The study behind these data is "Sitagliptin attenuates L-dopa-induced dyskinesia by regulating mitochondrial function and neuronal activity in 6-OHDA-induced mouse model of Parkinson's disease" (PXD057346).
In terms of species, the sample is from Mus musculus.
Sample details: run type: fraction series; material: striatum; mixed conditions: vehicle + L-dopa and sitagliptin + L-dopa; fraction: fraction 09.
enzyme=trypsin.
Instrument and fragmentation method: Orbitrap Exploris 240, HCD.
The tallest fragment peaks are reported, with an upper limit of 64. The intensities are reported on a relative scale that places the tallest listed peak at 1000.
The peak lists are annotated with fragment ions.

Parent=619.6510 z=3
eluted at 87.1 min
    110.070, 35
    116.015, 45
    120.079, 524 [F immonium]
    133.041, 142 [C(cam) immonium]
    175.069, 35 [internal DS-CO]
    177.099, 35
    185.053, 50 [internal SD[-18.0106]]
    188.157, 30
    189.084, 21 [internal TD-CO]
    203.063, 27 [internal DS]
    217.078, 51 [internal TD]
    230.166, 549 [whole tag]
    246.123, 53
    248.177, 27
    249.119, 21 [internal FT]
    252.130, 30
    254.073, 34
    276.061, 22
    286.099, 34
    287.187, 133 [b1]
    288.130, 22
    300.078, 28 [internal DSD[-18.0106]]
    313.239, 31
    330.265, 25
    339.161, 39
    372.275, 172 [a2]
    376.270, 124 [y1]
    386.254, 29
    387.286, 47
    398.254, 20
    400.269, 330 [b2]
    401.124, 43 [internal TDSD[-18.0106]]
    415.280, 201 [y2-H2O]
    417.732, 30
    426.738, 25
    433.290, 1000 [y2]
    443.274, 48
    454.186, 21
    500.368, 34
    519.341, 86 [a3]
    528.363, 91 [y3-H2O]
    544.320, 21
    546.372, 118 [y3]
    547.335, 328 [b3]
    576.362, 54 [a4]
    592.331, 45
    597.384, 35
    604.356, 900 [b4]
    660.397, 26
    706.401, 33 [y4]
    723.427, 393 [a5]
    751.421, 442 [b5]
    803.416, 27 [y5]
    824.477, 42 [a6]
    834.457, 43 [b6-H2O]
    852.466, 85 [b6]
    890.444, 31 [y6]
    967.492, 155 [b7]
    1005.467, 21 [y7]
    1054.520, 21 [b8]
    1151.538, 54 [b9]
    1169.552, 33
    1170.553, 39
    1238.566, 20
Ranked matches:
- [+229.1629]-GIFGFTDSD[-18.0106]C[+57.0215]IGK[+229.1629] (prob. 85%)
- [+229.1629]-GIFGFTDS[-18.0106]DC[+57.0215]IGK[+229.1629] (prob. 5%)
Chemical formula: C78[13C]8H131N17[15N]2O24S
Calculated mass: 1855.9544 Da
Intensity explained: 87%
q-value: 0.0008
Species: Mus musculus